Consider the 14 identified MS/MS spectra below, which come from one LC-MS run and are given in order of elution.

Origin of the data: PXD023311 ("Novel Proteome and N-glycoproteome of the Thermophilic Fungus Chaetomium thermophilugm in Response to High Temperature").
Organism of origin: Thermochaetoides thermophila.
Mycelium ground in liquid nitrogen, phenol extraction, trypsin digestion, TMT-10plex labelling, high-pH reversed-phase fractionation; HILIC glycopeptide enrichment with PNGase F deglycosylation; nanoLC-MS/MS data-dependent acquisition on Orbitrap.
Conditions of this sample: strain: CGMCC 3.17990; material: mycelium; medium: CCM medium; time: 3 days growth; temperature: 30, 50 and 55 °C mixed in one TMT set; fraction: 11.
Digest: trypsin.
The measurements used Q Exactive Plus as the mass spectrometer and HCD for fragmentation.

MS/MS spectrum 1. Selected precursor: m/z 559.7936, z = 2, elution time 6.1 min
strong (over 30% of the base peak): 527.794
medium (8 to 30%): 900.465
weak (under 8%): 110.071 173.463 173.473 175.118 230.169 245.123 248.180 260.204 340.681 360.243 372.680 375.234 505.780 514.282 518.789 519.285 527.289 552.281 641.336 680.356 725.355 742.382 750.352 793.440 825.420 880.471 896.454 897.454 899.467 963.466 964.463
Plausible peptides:
1. [+229.1629]-M[+15.9949]THELSR (fairly confident)
From protein: arginine--tRNA ligase (CTHT_0039930, G0S8Q1)
Organism: Chaetomium thermophilum
Order taken from the database: H3-E4, L5-S6
Fragment assignments:
110.071 H immonium
175.118 y1
230.169 whole tag
245.123 y2-NH3
372.680 b4^2
375.234 y3
527.794 parent-CH4SO^2
641.336 y5
680.356 b4-CH4SO
725.355 y6-NH3
742.382 y6
793.440 b5-CH4SO
880.471 b6-CH4SO

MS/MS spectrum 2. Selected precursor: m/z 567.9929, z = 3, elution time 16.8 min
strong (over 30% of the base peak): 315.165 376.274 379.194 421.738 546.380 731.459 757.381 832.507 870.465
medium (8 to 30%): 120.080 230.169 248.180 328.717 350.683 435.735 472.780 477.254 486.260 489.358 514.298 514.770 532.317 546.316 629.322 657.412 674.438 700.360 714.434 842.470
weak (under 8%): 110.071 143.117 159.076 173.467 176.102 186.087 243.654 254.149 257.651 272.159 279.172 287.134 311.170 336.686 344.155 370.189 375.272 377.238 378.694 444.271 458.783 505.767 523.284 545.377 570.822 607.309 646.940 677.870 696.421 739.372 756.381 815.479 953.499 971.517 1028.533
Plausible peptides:
1. [+229.1629]-FHDAGITGQGIK[+229.1629] (confident)
From protein: Serine-type endopeptidase-like protein (CTHT_0039850, G0S8P3)
Organism: Chaetomium thermophilum
Order taken from the database: none
Fragment assignments:
110.071 H immonium
120.080 F immonium
159.076 int(TG)
186.087 int(GQ)
230.169 whole tag
254.149 int(GIT-H2O)
257.651 b2^2
272.159 int(GIT)
287.134 int(TGQ)
315.165 b3^2
344.155 int(TGQG)
350.683 b4^2
370.189 b5-H2O^2
376.274 y1
377.238 b1
379.194 b5^2
435.735 b6^2
477.254 b7-H2O^2
486.260 b7^2
489.358 y2
505.767 b8-H2O^2
514.298 b2
514.770 b8^2
546.380 y3
607.309 b10^2
629.322 b3
657.412 y4-NH3
674.438 y4
700.360 b4
714.434 y5-NH3
731.459 y5
739.372 b5-H2O
757.381 b5
815.479 y6-NH3
832.507 y6
842.470 a6
870.465 b6
953.499 b7-H2O
971.517 b7
1028.533 b8

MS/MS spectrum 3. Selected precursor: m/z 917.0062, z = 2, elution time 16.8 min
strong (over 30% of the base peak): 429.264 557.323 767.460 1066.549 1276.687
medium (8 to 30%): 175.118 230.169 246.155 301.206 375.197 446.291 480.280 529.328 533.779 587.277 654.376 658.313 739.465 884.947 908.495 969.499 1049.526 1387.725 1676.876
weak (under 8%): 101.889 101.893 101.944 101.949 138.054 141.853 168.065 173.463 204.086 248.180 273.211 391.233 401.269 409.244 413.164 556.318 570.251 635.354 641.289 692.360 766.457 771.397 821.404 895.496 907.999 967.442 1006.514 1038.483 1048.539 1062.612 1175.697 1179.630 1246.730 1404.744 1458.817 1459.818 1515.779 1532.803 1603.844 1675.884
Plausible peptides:
1. [+229.1629]-AQQPIPPTIAPDEAR (confident)
From protein: Fe2OG dioxygenase domain-containing protein (CTHT_0064990, G0SG45)
Organism: Chaetomium thermophilum
Order taken from the database: P7-T8, P11-D12
Fragment assignments:
175.118 y1
230.169 whole tag
246.155 y2
273.211 a1
301.206 b1
375.197 y3
401.269 a2
409.244 int(IPPT)
413.164 int(APDE)
429.264 b2
480.280 int(PPTIA)
529.328 a3
533.779 y10^2
557.323 b3
570.251 y5-NH3
587.277 y5
641.289 y6-NH3
654.376 b4
658.313 y6
739.465 a5
767.460 b5
771.397 y7
907.999 parent-H2O^2
908.495 parent-NH3^2
969.499 y9
1048.539 y10-H2O
1049.526 y10-NH3
1062.612 b8
1066.549 y10
1175.697 b9
1179.630 y11
1246.730 b10
1276.687 y12
1387.725 y13-NH3
1404.744 y13
1458.817 b12
1459.818 b12 M+1
1515.779 y14-NH3
1532.803 y14

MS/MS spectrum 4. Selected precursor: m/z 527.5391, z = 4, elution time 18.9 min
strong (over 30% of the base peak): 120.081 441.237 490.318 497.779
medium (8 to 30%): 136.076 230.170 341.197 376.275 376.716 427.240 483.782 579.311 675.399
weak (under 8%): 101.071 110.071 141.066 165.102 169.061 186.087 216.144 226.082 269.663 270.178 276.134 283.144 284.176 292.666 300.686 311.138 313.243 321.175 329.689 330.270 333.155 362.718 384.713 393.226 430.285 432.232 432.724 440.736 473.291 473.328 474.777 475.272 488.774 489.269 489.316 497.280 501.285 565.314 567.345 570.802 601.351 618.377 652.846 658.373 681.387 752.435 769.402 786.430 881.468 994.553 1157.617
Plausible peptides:
1. [+229.1629]-LSHNAEIYFQGQNK[+229.1629] (confident)
From protein: Putative FAD binding protein (CTHT_0046740, G0S9Q6)
Organism: Chaetomium thermophilum
Order taken from the database: L1-S2
Fragment assignments:
101.071 Q immonium
110.071 H immonium
120.081 F immonium
136.076 Y immonium
186.087 int(NA)
230.170 whole tag
276.134 int(FQ)
283.144 int(YF-CO)
284.176 b3^2
311.138 int(YF)
329.689 y4-NH3^2
333.155 int(FQG)
341.197 b4^2
376.275 y1
376.716 b5^2
430.285 b2
432.232 b6-H2O^2
432.724 b6-NH3^2
441.237 b6^2
473.291 y2-NH3
488.774 b7-H2O^2
489.269 b7-NH3^2
490.318 y2
497.779 b7^2
567.345 b3
570.802 b8-NH3^2
579.311 b8^2
601.351 y3-NH3
618.377 y3
652.846 b9^2
658.373 y4-NH3
675.399 y4
681.387 b4
786.430 y5-NH3
881.468 b6
994.553 b7
1157.617 b8

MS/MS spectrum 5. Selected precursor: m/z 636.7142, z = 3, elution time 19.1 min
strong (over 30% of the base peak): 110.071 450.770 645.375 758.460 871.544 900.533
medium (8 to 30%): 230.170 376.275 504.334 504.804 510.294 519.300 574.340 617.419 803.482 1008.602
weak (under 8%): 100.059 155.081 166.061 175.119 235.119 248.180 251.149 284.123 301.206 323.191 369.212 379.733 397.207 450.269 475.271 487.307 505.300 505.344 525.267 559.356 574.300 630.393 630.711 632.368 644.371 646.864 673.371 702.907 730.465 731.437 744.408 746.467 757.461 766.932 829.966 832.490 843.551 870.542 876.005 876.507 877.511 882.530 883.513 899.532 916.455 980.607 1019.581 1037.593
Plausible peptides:
1. [+229.1629]-ASSVAIIHPGELQK[+229.1629] (confident)
From protein: Nicotinate-nucleotide pyrophosphorylase [carboxylating] (CTHT_0014810, G0S1U1)
Organism: Chaetomium thermophilum
Order taken from the database: G10-E11
Fragment assignments:
110.071 H immonium
155.081 int(PG)
230.170 whole tag
235.119 int(HP)
251.149 int(IH)
284.123 int(PGE)
301.206 b1
376.275 y1
397.207 int(PGEL)
450.770 y6^2
475.271 b3
487.307 y2-NH3
504.334 y2
504.804 b8^2
510.294 y7-H2O^2
519.300 y7^2
525.267 int(PGELQ)
574.340 b4
617.419 y3
630.711 parent-H2O^3
645.375 b5
702.907 b12^2
730.465 a6
758.460 b6
766.932 b13^2
803.482 y5
843.551 a7
871.544 b7
882.530 y6-H2O
883.513 y6-NH3
900.533 y6
980.607 a8
1008.602 b8
1019.581 y7-H2O
1037.593 y7

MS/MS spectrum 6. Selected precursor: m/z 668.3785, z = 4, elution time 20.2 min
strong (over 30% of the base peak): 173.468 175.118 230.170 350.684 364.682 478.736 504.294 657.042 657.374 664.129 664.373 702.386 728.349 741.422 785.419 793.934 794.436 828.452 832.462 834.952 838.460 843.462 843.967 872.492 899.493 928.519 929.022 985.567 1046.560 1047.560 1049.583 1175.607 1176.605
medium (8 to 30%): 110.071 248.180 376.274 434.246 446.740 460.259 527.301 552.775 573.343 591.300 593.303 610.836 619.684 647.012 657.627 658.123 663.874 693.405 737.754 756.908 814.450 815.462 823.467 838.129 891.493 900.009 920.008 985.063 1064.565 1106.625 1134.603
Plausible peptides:
1. [+229.1629]-TEIEIGIVGGPRPDGK[+229.1629]PGTYR (confident)
From protein: Proteasome alpha-type subunits domain-containing protein (CTHT_0063920, G0SEJ0)
Organism: Chaetomium thermophilum
Order taken from the database: T1-E2, G9-D14, G15-K16, P17-Y20
Fragment assignments:
175.118 y1
230.170 whole tag
460.259 b2
504.294 y7^2
573.343 b3
593.303 y5
657.042 y17^3
657.374 y17^3 M+1
663.874 parent-H2O^4
664.129 parent-NH3^4
664.373 parent-NH3^4 M+1
693.405 b16^3
702.386 b4
737.754 y19^3
756.908 y12-NH3^2
785.419 y13-NH3^2
793.934 y13^2
794.436 y13^2 M+1
815.462 b5
832.462 b14^2
834.952 y14-NH3^2
843.462 y14^2
843.967 y14^2 M+1
872.492 b6
891.493 y15-NH3^2
900.009 y15^2
920.008 y16-NH3^2
928.519 y16^2
929.022 y16^2 M+1
985.063 y17^2
985.567 b7
1049.583 y18^2

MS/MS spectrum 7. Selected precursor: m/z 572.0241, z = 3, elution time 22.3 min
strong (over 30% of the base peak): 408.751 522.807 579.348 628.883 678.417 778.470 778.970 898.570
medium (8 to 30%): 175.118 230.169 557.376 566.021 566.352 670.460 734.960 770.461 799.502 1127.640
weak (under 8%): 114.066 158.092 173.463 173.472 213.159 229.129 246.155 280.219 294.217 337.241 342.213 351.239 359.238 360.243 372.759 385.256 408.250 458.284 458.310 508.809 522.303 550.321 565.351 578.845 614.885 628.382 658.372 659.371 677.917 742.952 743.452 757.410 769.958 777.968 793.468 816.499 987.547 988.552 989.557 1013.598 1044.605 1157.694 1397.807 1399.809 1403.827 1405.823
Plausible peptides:
1. [+229.1629]-K[+229.1629]NDVELVVLAR (confident)
From protein: Formyltetrahydrofolate deformylase-like protein (CTHT_0010500, G0S0M1)
Organism: Chaetomium thermophilum
Order taken from the database: none
Fragment assignments:
158.092 y1-NH3
175.118 y1
213.159 int(LV)
229.129 y2-NH3
230.169 whole tag
246.155 y2
294.217 b1^2
342.213 y3-NH3
351.239 b2^2
359.238 y3
408.751 b3^2
458.284 b4^2
458.310 y4
522.807 b5^2
557.376 y5
566.021 parent-H2O^3
566.352 parent-NH3^3
579.348 b6^2
628.883 b7^2
670.460 y6
678.417 b8^2
734.960 b9^2
799.502 y7
816.499 b3
898.570 y8
1013.598 y9
1044.605 b5
1127.640 y10
1157.694 b6

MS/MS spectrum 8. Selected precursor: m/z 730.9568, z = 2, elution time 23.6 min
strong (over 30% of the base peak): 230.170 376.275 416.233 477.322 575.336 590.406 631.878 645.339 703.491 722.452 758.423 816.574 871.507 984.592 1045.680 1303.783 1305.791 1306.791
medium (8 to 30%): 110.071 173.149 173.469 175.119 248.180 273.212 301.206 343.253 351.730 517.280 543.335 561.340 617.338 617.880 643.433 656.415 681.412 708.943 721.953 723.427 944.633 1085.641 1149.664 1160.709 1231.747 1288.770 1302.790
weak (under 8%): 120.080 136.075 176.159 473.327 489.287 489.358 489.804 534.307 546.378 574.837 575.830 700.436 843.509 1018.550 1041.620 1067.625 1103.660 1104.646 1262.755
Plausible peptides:
1. [+229.1629]-ADTQLLLTK[+229.1629] (confident)
From protein: GTP-binding protein 1-like protein (CTHT_0071710, G0SFQ3)
Organism: Chaetomium thermophilum
Order taken from the database: none
Fragment assignments:
230.170 whole tag
273.212 a1
301.206 b1
376.275 y1
416.233 b2
477.322 y2
489.287 a3
517.280 b3
590.406 y3
645.339 b4
703.491 y4
721.953 parent-H2O^2
722.452 parent-H2O^2 M+1
758.423 b5
816.574 y5
843.509 a6
871.507 b6
944.633 y6
984.592 b7
1045.680 y7
1067.625 b8-H2O
1085.641 b8
1160.709 y8

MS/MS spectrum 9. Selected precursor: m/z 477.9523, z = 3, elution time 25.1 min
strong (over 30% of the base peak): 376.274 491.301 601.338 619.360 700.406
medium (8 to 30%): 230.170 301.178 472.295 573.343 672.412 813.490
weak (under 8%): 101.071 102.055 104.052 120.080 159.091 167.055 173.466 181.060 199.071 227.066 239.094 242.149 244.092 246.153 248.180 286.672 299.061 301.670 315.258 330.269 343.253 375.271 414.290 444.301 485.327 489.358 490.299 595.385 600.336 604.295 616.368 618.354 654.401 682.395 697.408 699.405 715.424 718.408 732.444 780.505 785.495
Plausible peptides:
1. [+229.1629]-IEEVLQDK[+229.1629] (confident)
From protein: Hemerythrin-like domain-containing protein (CTHT_0055400, G0SC01)
Organism: Chaetomium thermophilum
Order taken from the database: none
Fragment assignments:
101.071 Q immonium
102.055 E immonium
230.170 whole tag
242.149 int(LQ)
244.092 int(QD)
246.153 y2^2
301.178 y3-H2O^2
301.670 y3-NH3^2
315.258 a1
343.253 b1
376.274 y1
444.301 a2
472.295 b2
491.301 y2
573.343 a3
601.338 b3
619.360 y3
672.412 a4
682.395 b4-H2O
700.406 b4
732.444 y4
785.495 a5
813.490 b5

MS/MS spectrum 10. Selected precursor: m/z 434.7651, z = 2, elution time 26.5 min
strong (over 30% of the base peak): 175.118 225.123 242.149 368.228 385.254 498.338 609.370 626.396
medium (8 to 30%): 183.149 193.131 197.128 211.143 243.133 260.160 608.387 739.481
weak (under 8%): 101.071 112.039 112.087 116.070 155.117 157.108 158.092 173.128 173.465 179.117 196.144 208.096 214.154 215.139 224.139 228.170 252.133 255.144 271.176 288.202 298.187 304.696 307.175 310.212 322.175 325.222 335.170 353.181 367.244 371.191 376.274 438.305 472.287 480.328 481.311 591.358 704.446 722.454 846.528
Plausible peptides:
1. [+42.0106]-SLQLPLR (confident)
From protein: Mannose-1-phosphate guanyltransferase (CTHT_0063970, G0SEJ5)
Organism: Chaetomium thermophilum
Order taken from the database: none
Fragment assignments:
101.071 Q immonium
112.087 R-NH3 immonium
157.108 y1-H2O
158.092 y1-NH3
175.118 y1
183.149 int(LP-CO)
211.143 int(LP)
214.154 int(LQ-CO)
215.139 a2
225.123 b2-H2O
242.149 int(LQ)
243.133 b2
271.176 y2-NH3
288.202 y2
353.181 b3-H2O
367.244 y3-H2O
368.228 y3-NH3
371.191 b3
385.254 y3
480.328 y4-H2O
481.311 y4-NH3
498.338 y4
609.370 y5-NH3
626.396 y5
722.454 y6-NH3
739.481 y6

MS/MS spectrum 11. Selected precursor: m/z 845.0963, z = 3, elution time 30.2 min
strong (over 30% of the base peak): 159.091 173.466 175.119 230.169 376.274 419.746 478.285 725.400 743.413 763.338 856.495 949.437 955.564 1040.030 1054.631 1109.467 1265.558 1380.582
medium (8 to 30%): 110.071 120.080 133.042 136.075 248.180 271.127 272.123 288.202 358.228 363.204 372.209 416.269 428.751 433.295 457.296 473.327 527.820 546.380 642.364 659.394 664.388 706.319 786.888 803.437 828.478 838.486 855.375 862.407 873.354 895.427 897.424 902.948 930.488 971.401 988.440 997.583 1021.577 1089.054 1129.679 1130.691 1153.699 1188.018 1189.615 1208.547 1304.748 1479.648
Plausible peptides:
1. [+229.1629]-VSPETLVVVDGVC[+57.0215]SVGC[+57.0215]EEIR (confident)
From protein: alanine--glyoxylate transaminase (CTHT_0002380, G0RZB6)
Organism: Chaetomium thermophilum
Order taken from the database: V1-S2, P3-E4, C17-E19
Fragment assignments:
133.042 C(cam) immonium
175.119 y1
230.169 whole tag
272.123 int(VDG)
288.202 y2
416.269 b2
642.364 b4
706.319 y5
725.400 b5-H2O
743.413 b5
763.338 y6
838.486 b6-H2O
856.495 b6
862.407 y7
949.437 y8
955.564 b7
1054.631 b8
1109.467 y9
1153.699 b9
1208.547 y10
1265.558 y11
1380.582 y12
1479.648 y13

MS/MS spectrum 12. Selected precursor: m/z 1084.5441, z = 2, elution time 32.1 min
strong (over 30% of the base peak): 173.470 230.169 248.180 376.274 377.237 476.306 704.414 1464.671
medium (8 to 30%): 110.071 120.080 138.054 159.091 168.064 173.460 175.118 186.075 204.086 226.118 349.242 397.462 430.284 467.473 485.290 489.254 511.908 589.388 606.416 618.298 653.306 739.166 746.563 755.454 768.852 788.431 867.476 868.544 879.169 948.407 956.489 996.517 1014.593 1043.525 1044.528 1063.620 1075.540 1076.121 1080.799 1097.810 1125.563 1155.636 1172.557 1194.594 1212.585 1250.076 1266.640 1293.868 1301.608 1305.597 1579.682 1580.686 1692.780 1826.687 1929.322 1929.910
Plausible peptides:
1. [+229.1629]-FVLDYEESPQLEQWR (confident)
From protein: Rab proteins geranylgeranyltransferase (CTHT_0014290, G0S1P0)
Organism: Chaetomium thermophilum
Order taken from the database: P9-L11, Q13-W14
Fragment assignments:
120.080 F immonium
159.091 W immonium
175.118 y1
226.118 int(PQ)
230.169 whole tag
349.242 a1
377.237 b1
476.306 b2
489.254 y3
589.388 b3
618.298 y4
704.414 b4
867.476 b5
956.489 y7
996.517 b6
1043.525 y8
1075.540 parent-H2O^2
1125.563 b7
1172.557 y9
1194.594 b8-H2O
1212.585 b8
1301.608 y10
1464.671 y11
1579.682 y12
1580.686 y12 M+1
1692.780 y13

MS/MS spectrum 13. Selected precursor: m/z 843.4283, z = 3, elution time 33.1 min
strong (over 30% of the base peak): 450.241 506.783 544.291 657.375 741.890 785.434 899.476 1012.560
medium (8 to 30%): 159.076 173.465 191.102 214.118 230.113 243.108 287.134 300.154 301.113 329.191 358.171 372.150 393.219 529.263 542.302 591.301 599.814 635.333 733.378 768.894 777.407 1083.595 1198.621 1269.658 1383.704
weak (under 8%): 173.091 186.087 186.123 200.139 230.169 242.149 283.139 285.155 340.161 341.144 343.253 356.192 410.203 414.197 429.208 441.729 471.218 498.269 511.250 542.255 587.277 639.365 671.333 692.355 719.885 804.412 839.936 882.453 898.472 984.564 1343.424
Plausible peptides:
1. [+229.1629]-QGEIQNLADANVAAAVESAAAGGTA (fairly confident)
From protein: Cytochrome b-c1 complex subunit 2, mitochondrial (CTHT_0007240, G0RYM7)
Organism: Chaetomium thermophilum
Order taken from the database: Q1-E3, V12-G23, T24-A25
Fragment assignments:
159.076 int(SA)
173.091 y2-H2O
186.087 int(AN)
186.123 int(NV-CO)
191.102 y2
214.118 int(NV)
230.113 y3-H2O
230.169 whole tag
242.149 int(IQ)
243.108 int(QN)
285.155 int(ANV)
287.134 y4-H2O
300.154 int(GEI)
301.113 int(DAN)
356.192 int(IQN)
358.171 y5-H2O
372.150 int(ADAN)
414.197 int(NLAD)
429.208 y6-H2O
544.291 b3
587.277 y8-H2O
639.365 b4-H2O
657.375 b4
785.434 b5
882.453 b6-NH3
899.476 b6
984.564 a7
1012.560 b7
1083.595 b8
1198.621 b9
1269.658 b10
1383.704 b11

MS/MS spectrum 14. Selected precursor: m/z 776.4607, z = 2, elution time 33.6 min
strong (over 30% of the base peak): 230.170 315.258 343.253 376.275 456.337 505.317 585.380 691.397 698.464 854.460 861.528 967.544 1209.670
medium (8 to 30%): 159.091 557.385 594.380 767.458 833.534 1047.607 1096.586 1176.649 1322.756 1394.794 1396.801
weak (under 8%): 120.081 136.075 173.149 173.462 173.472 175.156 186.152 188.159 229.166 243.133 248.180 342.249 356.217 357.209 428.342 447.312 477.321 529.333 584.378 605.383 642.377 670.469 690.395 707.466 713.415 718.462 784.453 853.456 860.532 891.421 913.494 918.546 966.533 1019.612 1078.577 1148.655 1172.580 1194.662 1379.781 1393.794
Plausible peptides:
1. [+229.1629]-ILELYWEK[+229.1629] (confident)
From protein: RNB domain-containing protein (CTHT_0027950, G0S7F4)
Organism: Chaetomium thermophilum
Order taken from the database: none
Fragment assignments:
136.075 Y immonium
159.091 W immonium
230.170 whole tag
243.133 int(LE)
315.258 a1
343.253 b1
356.217 int(LEL)
376.275 y1
428.342 a2
456.337 b2
505.317 y2
557.385 a3
585.380 b3
670.469 a4
691.397 y3
698.464 b4
767.458 parent-H2O^2
833.534 a5
854.460 y4
861.528 b5
967.544 y5
1019.612 a6
1047.607 b6
1078.577 y6-H2O
1096.586 y6
1148.655 a7
1176.649 b7
1209.670 y7